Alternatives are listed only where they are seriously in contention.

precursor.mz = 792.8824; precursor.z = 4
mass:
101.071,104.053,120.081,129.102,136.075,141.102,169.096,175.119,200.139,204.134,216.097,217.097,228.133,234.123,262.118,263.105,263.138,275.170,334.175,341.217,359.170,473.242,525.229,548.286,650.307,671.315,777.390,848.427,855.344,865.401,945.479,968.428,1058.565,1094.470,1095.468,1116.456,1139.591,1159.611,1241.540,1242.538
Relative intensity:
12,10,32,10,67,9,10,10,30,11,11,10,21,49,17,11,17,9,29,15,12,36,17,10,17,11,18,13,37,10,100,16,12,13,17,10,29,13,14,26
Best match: NFPPSQDASGDLYTTSSQLTLPATQC[Carbamidomethyl]LAGK 0.90
Modified residues: carbamidomethylation on C26
Molecular formula: C136H214N36O49S
Monoisotopic mass: 3167.5081 Da
Intensity explained: 59%
Bonds covered: 12 of 29
Observed mass: 3167.500 Da
Explained peaks: y2 204.134, y3 275.170, y5 548.286, y7 777.390, y8 848.427, y9 945.479, y9++ 473.242, y10 1058.565, y11 1159.611, b2 262.118, b3 359.170, b6 671.315, b11 1116.456, y1-H2O 129.102, a2 234.123, int. PA-CO 141.102, int. PA 169.096, int. SQ 216.097, int. PPSQD 525.229, immonium Q 101.071, immonium F 120.081, immonium Y 136.075

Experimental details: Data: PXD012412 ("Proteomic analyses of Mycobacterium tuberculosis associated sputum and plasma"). The study's record names Mycobacterium tuberculosis and Homo sapiens. Digest: trypsin. Data were collected with HCD fragmentation on Q Exactive.